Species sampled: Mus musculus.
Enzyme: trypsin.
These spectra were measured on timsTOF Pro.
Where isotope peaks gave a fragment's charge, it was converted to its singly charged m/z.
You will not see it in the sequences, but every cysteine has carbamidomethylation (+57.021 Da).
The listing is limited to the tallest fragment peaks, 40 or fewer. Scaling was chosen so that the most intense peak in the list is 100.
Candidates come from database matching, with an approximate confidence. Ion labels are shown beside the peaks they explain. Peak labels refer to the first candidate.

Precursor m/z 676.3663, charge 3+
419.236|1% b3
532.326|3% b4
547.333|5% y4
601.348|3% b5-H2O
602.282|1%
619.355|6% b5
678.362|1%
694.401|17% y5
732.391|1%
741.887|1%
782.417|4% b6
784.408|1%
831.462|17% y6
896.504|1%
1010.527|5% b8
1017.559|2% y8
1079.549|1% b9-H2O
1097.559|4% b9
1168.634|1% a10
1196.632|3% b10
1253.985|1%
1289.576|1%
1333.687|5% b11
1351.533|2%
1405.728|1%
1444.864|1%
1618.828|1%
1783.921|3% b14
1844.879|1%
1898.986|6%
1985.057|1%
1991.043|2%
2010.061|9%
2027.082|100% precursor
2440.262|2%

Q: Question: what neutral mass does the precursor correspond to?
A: 2026.077 Da, i.e. (m/z − 1.00728) × 3.

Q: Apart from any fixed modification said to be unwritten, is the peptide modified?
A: None.

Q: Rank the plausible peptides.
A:
1. RVYISYLDSVHFFRPK [very strong, 99%]

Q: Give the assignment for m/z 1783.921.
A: mz=1783.921; ion=b14; description=the first 14 residues (RVYISYLDSVHFFR), charge 1+